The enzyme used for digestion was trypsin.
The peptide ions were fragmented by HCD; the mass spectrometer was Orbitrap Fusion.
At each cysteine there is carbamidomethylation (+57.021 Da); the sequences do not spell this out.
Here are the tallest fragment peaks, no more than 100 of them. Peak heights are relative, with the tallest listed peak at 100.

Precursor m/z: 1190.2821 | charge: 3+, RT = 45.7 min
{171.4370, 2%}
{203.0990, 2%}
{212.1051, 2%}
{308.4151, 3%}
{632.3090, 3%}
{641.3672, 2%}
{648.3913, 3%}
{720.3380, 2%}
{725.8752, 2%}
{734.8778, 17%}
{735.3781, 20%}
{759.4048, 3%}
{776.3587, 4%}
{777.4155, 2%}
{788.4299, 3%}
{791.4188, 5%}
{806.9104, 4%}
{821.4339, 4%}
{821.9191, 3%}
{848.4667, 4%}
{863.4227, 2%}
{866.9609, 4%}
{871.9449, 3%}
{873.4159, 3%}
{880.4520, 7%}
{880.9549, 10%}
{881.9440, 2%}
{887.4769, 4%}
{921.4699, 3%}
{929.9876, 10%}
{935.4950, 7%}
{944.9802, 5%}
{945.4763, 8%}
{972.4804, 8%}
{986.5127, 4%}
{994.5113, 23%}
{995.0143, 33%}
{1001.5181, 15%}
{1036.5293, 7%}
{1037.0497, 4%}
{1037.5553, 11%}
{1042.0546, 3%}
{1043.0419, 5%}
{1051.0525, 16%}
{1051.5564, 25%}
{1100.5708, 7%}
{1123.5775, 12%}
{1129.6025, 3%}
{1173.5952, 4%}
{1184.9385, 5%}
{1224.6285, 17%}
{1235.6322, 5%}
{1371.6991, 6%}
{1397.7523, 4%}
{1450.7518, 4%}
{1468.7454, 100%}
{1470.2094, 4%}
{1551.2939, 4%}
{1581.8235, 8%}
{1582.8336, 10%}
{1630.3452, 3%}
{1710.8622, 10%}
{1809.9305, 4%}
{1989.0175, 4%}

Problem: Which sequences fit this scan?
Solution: VPNASYSGPVKPSLSQFVELPFTSTSAEFNVLR
Match confidence: 0.99

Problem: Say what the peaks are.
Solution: y13 (1468.7454); b19++ 13C (995.0143); b20++ 13C (1051.5564); b19++ (994.5113); y13++ 13C (735.3781); y13++ (734.8778); y11 (1224.6285); b20++ (1051.0525); y10 (1123.5775); b18++ (929.9876); b17++ 13C (880.9549); y14 13C (1582.8336); y15 (1710.8622); y14 (1581.8235); b10 (972.4804); y9 (1036.5293); b17++ (880.4520); y8 (935.4950); b11 (1100.5708); y12 (1371.6991); y14++ (791.4188); y18++ (1043.0419); y7 (848.4667); b16++ (806.9104); y16 (1809.9305); y13-H2O (1450.7518); b14 (1397.7523); b8 (776.3587); b20-H2O++ (1042.0546); b17-NH3++ (871.9449); b9 (873.4159); y6-H2O (759.4048); y5 (648.3913); b6 (632.3090); b18-NH3++ (921.4699); y6 (777.4155); y13-H2O++ (725.8752); internal PN (212.1051)

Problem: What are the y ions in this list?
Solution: y5, y6, y7, y8, y9, y10, y11, y12, y13, y14, y15, y16 and y18.

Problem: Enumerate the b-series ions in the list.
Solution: b6, b8, b9, b10, b11, b14, b16, b17, b18, b19 and b20.

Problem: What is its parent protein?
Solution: Periplasmic oligopeptide-binding protein (oppA, A0A0D8FXN5), residues 281 to 313.

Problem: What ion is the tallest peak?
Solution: Peak at m/z 1468.7454, assigned y13: the last 13 residues (PFTSTSAEFNVLR), charge 1+.